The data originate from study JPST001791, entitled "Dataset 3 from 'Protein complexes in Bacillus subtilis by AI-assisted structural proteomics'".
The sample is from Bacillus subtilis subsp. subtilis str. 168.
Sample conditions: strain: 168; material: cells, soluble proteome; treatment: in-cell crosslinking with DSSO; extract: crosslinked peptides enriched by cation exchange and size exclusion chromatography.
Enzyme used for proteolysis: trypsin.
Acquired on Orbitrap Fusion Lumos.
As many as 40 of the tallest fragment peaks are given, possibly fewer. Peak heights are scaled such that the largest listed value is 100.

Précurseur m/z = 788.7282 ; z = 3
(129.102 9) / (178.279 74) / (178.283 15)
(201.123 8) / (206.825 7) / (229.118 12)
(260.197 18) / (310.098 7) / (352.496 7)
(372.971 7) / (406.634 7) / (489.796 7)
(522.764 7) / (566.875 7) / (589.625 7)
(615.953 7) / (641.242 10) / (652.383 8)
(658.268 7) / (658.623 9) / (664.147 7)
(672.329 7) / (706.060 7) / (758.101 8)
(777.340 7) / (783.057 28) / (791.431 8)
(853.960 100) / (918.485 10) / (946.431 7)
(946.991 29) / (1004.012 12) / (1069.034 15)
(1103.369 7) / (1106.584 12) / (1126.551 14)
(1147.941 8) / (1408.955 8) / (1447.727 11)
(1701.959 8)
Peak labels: 129.102 is y1-H2O, 201.123 is a2, 229.118 is b2, 260.197 is y2, 641.242 is b6-NH3, 658.268 is b6, 783.057 is prec-NH3 3+, 853.960 is y14 2+, 918.485 is y15 2+, 946.991 is y16 2+, 1004.012 is y17 2+, 1106.584 is y9
Possible identities:
- LDENGEPVQYISEYRPVDIK, probability 90%
Modified residues: none; Molecular formula: C105H162N26O36; Calculated monoisotopic mass: 2363.1645 Da; Bond coverage: 7 of 19; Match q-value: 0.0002; Protein: Surfactin synthase subunit 1 (srfAA, P27206); Protein positions: 67-86; Taxon: Bacillus subtilis